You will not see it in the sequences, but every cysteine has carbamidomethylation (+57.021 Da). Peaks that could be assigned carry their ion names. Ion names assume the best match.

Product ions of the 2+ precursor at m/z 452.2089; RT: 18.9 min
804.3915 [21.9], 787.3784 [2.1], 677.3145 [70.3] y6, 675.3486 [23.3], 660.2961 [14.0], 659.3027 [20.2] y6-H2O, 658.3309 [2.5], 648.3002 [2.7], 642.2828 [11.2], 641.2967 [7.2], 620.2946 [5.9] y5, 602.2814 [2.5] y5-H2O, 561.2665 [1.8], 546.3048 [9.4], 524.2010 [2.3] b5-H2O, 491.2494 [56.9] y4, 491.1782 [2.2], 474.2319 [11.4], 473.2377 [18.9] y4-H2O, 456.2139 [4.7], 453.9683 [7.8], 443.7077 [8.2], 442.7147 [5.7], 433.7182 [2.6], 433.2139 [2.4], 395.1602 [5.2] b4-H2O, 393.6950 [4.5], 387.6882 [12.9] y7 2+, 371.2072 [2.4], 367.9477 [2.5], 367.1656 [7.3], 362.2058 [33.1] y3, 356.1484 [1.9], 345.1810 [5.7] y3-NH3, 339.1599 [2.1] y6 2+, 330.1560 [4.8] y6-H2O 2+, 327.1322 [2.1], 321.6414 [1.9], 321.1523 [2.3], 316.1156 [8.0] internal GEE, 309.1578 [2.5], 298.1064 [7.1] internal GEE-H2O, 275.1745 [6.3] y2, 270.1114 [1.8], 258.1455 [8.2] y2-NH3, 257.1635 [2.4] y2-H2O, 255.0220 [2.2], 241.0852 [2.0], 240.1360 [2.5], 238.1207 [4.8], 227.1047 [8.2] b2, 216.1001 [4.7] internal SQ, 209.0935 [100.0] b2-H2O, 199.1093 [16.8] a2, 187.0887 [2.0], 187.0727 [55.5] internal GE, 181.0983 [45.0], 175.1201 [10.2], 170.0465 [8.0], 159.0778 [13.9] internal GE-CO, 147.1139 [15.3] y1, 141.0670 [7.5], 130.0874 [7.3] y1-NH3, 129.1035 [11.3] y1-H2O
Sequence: EPGEESQK, 99%
Calculated mass: 902.3981 Da; Bond coverage: 7 of 7; From protein: Myosin light chain kinase 3 (MYLK3, Q32MK0)

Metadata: The sample material stems from Homo sapiens. The peptides result from digestion with trypsin. Ions fragmented via HCD.